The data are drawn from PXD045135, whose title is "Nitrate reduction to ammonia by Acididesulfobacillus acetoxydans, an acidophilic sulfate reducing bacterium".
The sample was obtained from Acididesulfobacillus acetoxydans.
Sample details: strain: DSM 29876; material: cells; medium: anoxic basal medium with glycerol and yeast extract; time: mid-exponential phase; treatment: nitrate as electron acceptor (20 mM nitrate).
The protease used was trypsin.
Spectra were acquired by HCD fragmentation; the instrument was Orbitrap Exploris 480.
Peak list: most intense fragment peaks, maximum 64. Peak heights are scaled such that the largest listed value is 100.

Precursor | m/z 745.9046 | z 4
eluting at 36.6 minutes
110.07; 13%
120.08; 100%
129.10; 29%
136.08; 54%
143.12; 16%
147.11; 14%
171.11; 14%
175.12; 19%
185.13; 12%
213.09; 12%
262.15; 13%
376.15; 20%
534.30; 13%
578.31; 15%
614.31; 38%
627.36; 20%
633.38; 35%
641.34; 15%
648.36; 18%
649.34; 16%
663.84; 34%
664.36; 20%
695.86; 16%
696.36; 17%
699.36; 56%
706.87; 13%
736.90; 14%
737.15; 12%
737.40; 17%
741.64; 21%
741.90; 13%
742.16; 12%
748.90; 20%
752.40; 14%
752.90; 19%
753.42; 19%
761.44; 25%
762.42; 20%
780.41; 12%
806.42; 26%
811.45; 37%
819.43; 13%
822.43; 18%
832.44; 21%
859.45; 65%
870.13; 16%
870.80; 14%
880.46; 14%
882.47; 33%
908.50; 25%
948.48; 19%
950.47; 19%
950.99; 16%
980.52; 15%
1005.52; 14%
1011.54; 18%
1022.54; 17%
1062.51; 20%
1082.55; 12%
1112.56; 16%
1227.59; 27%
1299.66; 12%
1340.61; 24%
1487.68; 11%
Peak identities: {"147.11": "y1", "534.30": "y5", "648.36": "y6", "761.44": "y7", "908.50": "y8", "1022.54": "y9", "649.34": "y17^3", "832.44": "y22^3", "870.13": "y23^3", "737.40": "b7", "695.86": "b13^2", "752.40": "b14^2", "859.45": "b16^2", "129.10": "y1-H2O", "1005.52": "y9-NH3", "741.64": "precursor-NH3^4", "110.07": "Imm-H", "120.08": "Imm-F", "696.36": "b13^2 M+1", "741.90": "precursor-NH3^4 M+1", "752.90": "b14^2 M+1"}
Peptide call: GTTLIHNAAREPEIVDLQNFLNKMGAK (confidence 99%)
Mods: none
Calculated mass: 2979.5600 Da
Probably mixed in: KYLEDLGENYDFVAVDTEAGLEHISR [z=4] - y1 175.12, y2 262.15, y5 641.34, y7 811.45, b7 819.43, b8 948.48, b9 1062.51, y11 1227.59, b11 1340.61, b12 1487.68